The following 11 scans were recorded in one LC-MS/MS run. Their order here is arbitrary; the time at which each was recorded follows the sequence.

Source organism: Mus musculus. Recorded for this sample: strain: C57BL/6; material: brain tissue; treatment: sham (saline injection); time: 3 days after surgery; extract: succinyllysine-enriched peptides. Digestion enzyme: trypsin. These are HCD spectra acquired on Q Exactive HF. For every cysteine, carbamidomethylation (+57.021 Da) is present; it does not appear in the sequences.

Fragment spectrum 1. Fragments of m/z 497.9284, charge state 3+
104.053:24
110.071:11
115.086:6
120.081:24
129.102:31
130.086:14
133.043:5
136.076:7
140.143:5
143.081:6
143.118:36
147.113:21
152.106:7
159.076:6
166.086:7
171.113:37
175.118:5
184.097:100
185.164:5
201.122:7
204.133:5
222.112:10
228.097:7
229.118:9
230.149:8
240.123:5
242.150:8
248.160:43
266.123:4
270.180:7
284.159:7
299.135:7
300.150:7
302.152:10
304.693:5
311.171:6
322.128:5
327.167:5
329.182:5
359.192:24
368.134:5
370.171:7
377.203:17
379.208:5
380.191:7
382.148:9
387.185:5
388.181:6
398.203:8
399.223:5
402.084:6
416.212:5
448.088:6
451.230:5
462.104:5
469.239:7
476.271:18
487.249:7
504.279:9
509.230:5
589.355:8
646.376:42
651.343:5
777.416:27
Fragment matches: 104.053 is immonium M, 115.086 is internal AA-CO, 129.102 is y1-H2O, 130.086 is y1-NH3, 143.081 is internal AA, 143.118 is a2, 147.113 is y1, 159.076 is internal AS, 171.113 is b2, 201.122 is internal VE-CO, 229.118 is internal VE, 230.149 is y2-H2O, 242.150 is b3, 248.160 is y2, 270.180 is internal GLV, 302.152 is internal MGL, 311.171 is b4-H2O, 329.182 is b4, 359.192 is y3-H2O, 377.203 is y3, 387.185 is internal SAK(+100.02), 398.203 is b5-H2O, 399.223 is internal GLVE, 416.212 is b5, 469.239 is b6-H2O, 476.271 is y4, 487.249 is b6, 589.355 is y5, 646.376 is y6, 777.416 is y7
Putative peptide: VAASSAK(+100.02)MGLVETK (almost certain, 99%)
Elution time: 20.7 minutes

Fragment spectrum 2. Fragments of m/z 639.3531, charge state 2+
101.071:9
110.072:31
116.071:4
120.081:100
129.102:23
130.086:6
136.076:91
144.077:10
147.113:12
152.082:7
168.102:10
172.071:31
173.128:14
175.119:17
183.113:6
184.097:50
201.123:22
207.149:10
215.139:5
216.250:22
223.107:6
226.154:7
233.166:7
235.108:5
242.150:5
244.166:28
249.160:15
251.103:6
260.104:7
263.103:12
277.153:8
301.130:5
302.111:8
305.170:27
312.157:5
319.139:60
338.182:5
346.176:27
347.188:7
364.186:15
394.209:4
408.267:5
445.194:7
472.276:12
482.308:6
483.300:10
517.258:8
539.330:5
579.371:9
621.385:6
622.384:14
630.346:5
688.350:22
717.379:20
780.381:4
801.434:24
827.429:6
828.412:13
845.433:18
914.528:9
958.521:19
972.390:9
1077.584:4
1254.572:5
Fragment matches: 129.102 is y1-H2O, 130.086 is y1-NH3, 136.076 is immonium Y, 147.113 is y1, 173.128 is a2, 183.113 is b2-H2O, 201.123 is b2, 226.154 is y2-H2O, 244.166 is y2, 346.176 is b3-H2O, 364.186 is b3, 445.194 is internal SEK(+100.02), 472.276 is y3, 630.346 is precursor-H2O^2+, 688.350 is y5, 801.434 is y6, 1077.584 is y8
Putative peptide: LSYLLSEK(+100.02)PK (almost certain, 99%)
Elution time: 26.8 minutes

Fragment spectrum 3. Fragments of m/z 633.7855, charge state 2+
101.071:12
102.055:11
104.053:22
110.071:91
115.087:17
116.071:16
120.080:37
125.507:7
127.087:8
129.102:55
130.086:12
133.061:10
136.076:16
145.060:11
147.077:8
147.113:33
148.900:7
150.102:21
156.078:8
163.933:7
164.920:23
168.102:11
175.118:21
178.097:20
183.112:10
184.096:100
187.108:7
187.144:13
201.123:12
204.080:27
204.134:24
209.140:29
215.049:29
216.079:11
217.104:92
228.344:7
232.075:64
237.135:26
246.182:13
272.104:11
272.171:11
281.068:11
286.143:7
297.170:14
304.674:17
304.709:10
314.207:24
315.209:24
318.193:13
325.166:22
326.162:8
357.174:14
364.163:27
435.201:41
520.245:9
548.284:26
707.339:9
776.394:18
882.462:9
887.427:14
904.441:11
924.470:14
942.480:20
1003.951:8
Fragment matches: 101.071 is immonium Q, 104.053 is immonium M, 129.102 is y1-H2O, 130.086 is y1-NH3, 147.113 is y1, 187.108 is y2-NH3, 204.080 is a2, 204.134 is y2, 232.075 is b2, 364.163 is y3, 435.201 is y4, 548.284 is y5, 776.394 is y6, 887.427 is y7-NH3
Putative peptide: ACMQK(+100.02)LACGK (almost certain, 99%)
Elution time: 10.5 minutes

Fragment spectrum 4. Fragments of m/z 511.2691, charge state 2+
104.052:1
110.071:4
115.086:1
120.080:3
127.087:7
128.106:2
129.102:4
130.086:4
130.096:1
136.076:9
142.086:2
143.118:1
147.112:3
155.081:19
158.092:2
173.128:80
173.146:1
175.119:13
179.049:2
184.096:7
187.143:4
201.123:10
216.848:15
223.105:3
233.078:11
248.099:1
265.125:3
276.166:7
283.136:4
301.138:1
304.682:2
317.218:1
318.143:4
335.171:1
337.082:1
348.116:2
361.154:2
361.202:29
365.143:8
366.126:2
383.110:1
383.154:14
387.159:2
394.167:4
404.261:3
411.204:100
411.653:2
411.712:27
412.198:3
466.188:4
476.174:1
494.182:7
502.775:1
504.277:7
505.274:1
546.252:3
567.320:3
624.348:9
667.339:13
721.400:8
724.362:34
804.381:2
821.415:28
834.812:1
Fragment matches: 127.087 is internal PG-CO, 136.076 is immonium Y, 155.081 is internal PG, 158.092 is y1-NH3, 173.128 is a2, 175.119 is y1, 201.123 is b2, 276.166 is y2, 318.143 is internal PGY, 504.277 is y3, 546.252 is internal PGYK(+100.02), 667.339 is y4, 724.362 is y5, 804.381 is y6-NH3, 821.415 is y6
Putative peptide: SLPGYK(+100.02)TR (almost certain, 99%)
Elution time: 10.5 minutes

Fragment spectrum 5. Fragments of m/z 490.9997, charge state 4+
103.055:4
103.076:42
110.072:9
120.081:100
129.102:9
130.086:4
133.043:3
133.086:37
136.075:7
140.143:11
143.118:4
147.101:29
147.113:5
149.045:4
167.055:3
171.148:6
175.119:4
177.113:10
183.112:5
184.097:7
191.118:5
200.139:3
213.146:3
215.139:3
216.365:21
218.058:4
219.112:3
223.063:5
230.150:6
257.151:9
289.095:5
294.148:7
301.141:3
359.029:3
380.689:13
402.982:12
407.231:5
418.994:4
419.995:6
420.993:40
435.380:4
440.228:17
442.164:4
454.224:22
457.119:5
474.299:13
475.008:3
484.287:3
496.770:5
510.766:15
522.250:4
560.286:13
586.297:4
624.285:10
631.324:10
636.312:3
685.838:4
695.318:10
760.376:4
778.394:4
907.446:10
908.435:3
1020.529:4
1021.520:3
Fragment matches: 110.072 is immonium H, 120.081 is immonium F, 129.102 is y1-H2O, 130.086 is y1-NH3, 133.043 is immonium C(cam), 147.113 is y1, 230.150 is y2-CH4SO, 289.095 is internal AGC, 294.148 is y2, 380.689 is b6^2+, 407.231 is y3, 454.224 is b7^2+, 510.766 is b8^2+, 560.286 is y5-CH4SO, 624.285 is y5, 631.324 is y6-CH4SO, 695.318 is y6, 760.376 is b6, 778.394 is y13-H2O^2+, 907.446 is b7, 1020.529 is b8
Putative peptide: HLHSK(+100.02)GFLVFAGCLM(+15.99)K (almost certain, 99%)
Elution time: 33.2 minutes

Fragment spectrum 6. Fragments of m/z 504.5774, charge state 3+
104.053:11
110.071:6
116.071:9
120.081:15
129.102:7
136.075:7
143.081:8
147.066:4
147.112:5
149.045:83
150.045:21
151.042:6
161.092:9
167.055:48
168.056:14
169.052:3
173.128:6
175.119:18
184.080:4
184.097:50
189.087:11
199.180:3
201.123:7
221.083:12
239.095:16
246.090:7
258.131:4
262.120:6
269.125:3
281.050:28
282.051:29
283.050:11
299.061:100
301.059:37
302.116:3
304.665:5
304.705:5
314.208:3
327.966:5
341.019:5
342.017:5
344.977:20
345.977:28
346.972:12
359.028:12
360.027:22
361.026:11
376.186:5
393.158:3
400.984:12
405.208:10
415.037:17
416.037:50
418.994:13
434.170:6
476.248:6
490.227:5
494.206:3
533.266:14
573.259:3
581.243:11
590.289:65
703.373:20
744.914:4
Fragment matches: 104.053 is immonium M, 120.081 is immonium F, 161.092 is a2, 175.119 is y1, 189.087 is b2, 258.131 is y5-H2O^2+, 302.116 is b3-H2O, 393.158 is internal MNF, 405.208 is y3, 434.170 is b4, 476.248 is y4, 490.227 is b8^2+, 494.206 is internal TMNF, 533.266 is y5, 573.259 is y6-NH3, 581.243 is b5, 590.289 is y6, 703.373 is y7
Putative peptide: STMNFK(+100.02)IGGATER (almost certain, 99%)
Elution time: 23.7 minutes

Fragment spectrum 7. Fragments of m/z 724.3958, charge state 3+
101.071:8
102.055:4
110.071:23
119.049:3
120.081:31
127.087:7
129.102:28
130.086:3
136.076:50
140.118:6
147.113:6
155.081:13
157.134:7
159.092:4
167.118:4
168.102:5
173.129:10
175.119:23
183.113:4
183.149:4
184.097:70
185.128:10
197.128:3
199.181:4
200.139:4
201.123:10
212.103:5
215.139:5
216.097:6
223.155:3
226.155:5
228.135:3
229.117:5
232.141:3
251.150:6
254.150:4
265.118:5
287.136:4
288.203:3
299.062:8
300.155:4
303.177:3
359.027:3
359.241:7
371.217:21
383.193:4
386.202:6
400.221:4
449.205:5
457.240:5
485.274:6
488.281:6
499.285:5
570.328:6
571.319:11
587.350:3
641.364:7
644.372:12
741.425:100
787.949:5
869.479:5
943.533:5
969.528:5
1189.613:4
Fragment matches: 101.071 is immonium Q, 102.055 is immonium E, 127.087 is internal PG-CO, 136.076 is immonium Y, 155.081 is internal PG, 157.134 is a2, 167.118 is b2-H2O, 175.119 is y1, 185.128 is b2, 200.139 is internal QV-CO, 201.123 is internal LD-CO, 216.097 is internal SQ, 228.135 is internal QV, 229.117 is internal LD, 254.150 is b3-H2O, 287.136 is internal ASQ, 288.203 is y2, 300.155 is internal ALD, 359.241 is y3, 371.217 is y7^2+, 383.193 is b4-NH3, 386.202 is internal ASQV, 400.221 is b4, 449.205 is internal GYK(+100.02), 485.274 is y8^2+, 488.281 is y4, 499.285 is b5, 570.328 is b6, 587.350 is y5, 641.364 is b7, 644.372 is y6, 741.425 is y7, 869.479 is b9, 969.528 is y8, 1189.613 is y10
Putative peptide: IASQVAALDLGYK(+100.02)PGVEAIR (almost certain, 99%)
Elution time: 37.4 minutes

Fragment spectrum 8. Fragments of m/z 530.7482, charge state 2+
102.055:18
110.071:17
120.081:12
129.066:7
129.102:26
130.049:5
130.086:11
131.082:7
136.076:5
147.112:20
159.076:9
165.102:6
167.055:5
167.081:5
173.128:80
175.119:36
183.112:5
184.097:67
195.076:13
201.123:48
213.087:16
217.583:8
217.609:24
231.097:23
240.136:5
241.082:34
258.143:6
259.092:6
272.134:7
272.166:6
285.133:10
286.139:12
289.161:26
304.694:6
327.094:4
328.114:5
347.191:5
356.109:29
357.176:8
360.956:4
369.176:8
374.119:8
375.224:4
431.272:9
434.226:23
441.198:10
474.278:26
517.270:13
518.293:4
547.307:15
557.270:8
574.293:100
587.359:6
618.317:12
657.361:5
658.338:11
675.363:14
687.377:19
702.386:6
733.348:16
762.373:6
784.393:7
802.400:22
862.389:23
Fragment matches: 102.055 is a1, 175.119 is y1, 231.097 is a2, 241.082 is b2-H2O, 259.092 is b2, 272.134 is y2-NH3, 286.139 is internal DIG, 289.161 is y2, 356.109 is b3-H2O, 374.119 is b3, 517.270 is y3, 557.270 is y4-NH3, 574.293 is y4, 687.377 is y5, 784.393 is y6-H2O, 802.400 is y6
Putative peptide: EEDIGK(+100.02)NR (almost certain, 99%)
Elution time: 5.4 minutes

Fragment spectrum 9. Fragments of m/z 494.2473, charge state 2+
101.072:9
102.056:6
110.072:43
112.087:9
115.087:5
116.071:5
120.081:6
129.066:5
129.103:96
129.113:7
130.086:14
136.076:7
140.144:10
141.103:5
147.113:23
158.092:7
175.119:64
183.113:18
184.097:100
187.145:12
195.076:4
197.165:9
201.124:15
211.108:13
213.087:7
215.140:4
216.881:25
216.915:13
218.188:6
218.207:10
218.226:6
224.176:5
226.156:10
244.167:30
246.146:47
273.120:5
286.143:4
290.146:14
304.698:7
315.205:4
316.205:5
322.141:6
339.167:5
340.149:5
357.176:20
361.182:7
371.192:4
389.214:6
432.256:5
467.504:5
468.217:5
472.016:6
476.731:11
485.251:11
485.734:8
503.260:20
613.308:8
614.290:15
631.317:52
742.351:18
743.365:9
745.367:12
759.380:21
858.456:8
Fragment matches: 101.072 is immonium Q, 112.087 is immonium R-NH3, 129.113 is immonium R, 158.092 is y1-NH3, 175.119 is y1, 201.124 is a1, 273.120 is y2-NH3, 290.146 is y2, 339.167 is b2-H2O, 340.149 is b2-NH3, 357.176 is b2, 371.192 is y6-H2O^2+, 389.214 is y3, 468.217 is b3-NH3, 485.251 is y4-H2O, 485.734 is precursor-NH3^2+, 503.260 is y4, 613.308 is y5-H2O, 614.290 is y5-NH3, 631.317 is y5, 742.351 is y6-NH3, 759.380 is y6
Putative peptide: K(+100.02)QQNVDR (almost certain, 99%)
Elution time: 4.6 minutes

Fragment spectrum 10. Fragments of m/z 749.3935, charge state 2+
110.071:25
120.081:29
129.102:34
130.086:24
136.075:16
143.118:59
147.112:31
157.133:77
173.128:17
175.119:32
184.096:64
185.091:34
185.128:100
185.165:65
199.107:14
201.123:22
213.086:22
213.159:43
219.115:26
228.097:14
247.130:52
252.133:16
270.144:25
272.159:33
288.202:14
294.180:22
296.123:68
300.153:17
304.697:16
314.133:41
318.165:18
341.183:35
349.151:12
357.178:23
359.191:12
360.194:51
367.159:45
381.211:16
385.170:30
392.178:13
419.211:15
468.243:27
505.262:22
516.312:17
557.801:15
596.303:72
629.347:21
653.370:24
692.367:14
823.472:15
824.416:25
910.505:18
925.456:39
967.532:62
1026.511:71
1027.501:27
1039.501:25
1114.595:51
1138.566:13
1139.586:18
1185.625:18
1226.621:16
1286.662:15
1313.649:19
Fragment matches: 120.081 is immonium F, 129.102 is y1-H2O, 130.086 is y1-NH3, 147.112 is y1, 157.133 is a2, 185.128 is b2, 272.159 is b3, 294.180 is y2, 341.183 is b4-H2O, 357.178 is internal K(+100.02)GA, 359.191 is b4, 381.211 is y3, 468.243 is y4, 596.303 is y6, 824.416 is y7, 925.456 is y8, 1026.511 is y9, 1139.586 is y10, 1226.621 is y11, 1313.649 is y12
Putative peptide: LASSLTTK(+100.02)GASSFK (almost certain, 99%)
Elution time: 21.3 minutes

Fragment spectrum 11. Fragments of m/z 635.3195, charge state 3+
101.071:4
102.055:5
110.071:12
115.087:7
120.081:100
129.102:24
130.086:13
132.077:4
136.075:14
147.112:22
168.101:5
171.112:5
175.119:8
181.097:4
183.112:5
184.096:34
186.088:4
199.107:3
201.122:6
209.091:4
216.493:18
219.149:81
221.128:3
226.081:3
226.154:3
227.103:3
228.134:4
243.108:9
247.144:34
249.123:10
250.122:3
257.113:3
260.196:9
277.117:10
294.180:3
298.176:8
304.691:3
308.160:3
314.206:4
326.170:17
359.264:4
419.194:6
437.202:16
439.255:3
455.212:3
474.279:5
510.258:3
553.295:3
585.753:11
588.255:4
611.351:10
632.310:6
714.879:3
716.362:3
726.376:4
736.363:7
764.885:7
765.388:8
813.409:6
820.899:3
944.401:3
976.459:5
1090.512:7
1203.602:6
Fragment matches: 102.055 is immonium E, 110.071 is immonium H, 120.081 is immonium F, 129.102 is y1-H2O, 130.086 is y1-NH3, 136.075 is immonium Y, 147.112 is y1, 199.107 is internal EP-CO, 209.091 is internal EP-H2O, 219.149 is a2, 227.103 is internal EP, 228.134 is internal LN, 247.144 is b2, 249.123 is internal FE-CO, 260.196 is y2, 277.117 is internal FE, 298.176 is internal PK(+100.02)-CO, 326.170 is internal PK(+100.02), 359.264 is y3, 437.202 is internal EPK(+100.02)-H2O, 439.255 is internal PK(+100.02)L, 455.212 is internal EPK(+100.02), 510.258 is y12^3+, 553.295 is internal PK(+100.02)LN, 611.351 is y5, 716.362 is y11^2+, 726.376 is y6, 764.885 is y12^2+, 765.388 is y12^2+ M+1, 813.409 is y7, 820.899 is y13-NH3^2+, 1090.512 is y9, 1203.602 is y10
Putative peptide: VFEPK(+100.02)LNYSDHDVIK (almost certain, 99%)
Elution time: 27.4 minutes